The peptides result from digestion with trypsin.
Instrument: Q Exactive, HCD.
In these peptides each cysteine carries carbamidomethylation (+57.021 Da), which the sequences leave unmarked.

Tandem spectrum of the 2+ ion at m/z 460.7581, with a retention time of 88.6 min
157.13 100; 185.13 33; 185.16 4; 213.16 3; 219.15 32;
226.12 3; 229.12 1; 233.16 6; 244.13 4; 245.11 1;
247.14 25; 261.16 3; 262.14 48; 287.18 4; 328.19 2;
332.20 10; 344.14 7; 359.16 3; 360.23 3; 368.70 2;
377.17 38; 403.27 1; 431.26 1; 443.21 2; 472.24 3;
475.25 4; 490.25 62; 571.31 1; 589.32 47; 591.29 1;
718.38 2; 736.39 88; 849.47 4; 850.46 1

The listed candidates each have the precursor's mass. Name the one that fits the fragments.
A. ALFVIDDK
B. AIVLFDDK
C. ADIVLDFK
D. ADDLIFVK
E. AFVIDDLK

Pick A, ALFVIDDK. Compare the matched b and y ions: 10 for A, 6 for B, 1 for C, 1 for D and 3 for E.

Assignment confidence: 99%
Fragment matches:
157.13 → a2
736.39 → y6
490.25 → y4
262.14 → y2
589.32 → y5
377.17 → y3
185.13 → b2
219.15 → internal FV-CO
247.14 → internal FV
332.20 → b3
344.14 → internal IDD
233.16 → internal LF-CO
244.13 → y2-H2O
185.16 → internal VI-CO
475.25 → internal FVID
849.47 → y7
360.23 → internal LFV
472.24 → y4-H2O
359.16 → y3-H2O
261.16 → internal LF
213.16 → internal VI
443.21 → internal VIDD
368.70 → y6 2+
718.38 → y6-H2O
328.19 → internal VID
431.26 → b4
245.11 → y2-NH3
229.12 → internal ID
571.31 → y5-H2O